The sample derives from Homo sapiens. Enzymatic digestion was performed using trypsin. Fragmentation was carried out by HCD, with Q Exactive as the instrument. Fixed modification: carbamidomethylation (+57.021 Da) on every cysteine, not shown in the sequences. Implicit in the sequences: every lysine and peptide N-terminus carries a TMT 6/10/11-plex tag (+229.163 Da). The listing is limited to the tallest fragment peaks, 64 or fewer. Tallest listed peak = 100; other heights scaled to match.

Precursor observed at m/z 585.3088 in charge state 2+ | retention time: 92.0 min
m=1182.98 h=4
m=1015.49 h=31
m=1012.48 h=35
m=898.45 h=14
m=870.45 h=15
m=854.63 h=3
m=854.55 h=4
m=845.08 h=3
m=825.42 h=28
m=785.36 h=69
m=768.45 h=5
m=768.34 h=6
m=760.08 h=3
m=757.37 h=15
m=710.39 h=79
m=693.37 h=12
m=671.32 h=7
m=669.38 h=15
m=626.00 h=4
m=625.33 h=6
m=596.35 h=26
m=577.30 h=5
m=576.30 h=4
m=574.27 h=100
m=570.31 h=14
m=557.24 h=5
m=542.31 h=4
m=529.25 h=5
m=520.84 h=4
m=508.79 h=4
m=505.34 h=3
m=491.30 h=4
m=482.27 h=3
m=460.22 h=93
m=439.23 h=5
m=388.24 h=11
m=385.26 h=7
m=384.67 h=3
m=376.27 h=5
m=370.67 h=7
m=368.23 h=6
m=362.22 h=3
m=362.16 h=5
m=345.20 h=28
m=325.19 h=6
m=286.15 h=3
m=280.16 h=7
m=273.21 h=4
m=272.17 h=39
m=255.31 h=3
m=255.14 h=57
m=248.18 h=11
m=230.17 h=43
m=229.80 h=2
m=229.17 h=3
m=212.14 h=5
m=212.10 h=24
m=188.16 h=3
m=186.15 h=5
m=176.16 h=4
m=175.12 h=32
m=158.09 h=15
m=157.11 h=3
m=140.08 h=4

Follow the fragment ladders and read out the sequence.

The neutral mass of the precursor (m/z 585.3088, 2+) is 1168.603 Da.

y ions, from the C-terminus, starting at water plus a proton (19.018):
y1 175.12: +156.10 = R
y2 272.17: +97.05 = P
y3 385.26: +113.09 = L/I
y5 596.35: +211.09 = a mass that would fit N + P
y6 710.39: +114.04 = N
y7 825.42: +115.03 = D
Step from the last y ion to MH+: 344.19 = D with the terminal +229.16

b series, read from the N-terminus, starting from a proton (1.007):
b1 345.20: +344.19 = D with the terminal +229.16
b2 460.22: +115.02 = D
b3 574.27: +114.05 = N
b4 671.32: +97.05 = P
b5 785.36: +114.04 = N
b6 898.45: +113.09 = L/I
Last b ion to MH+ minus water: 253.15 = a mass that would fit P + R

Assigned peptide DDNPNLPR, theoretical mass 1168.604 Da. The ladders do not distinguish L from I.

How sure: confident
Ion assignments:
y1 +R	175.12
y2 +P	272.17
y3 +L	385.26
y5 +PN	596.35
y6 +N	710.39
y7 +D	825.42
b1 +D	345.20
b2 +D	460.22
b3 +N	574.27
b4 +P	671.32
b5 +N	785.36
b6 +L	898.45
y1-H2O	157.11
y1-NH3	158.09
y2-NH3	255.14
y3-NH3	368.23
y4-NH3	482.27
y6-NH3	693.37
b3-NH3	557.24
b5-NH3	768.34
a5	757.37
a6	870.45
parent-H2O(2+)	576.30
int(NP)	212.10
int(PNL)	325.19
int(NPNL)	439.23
tag ion	230.17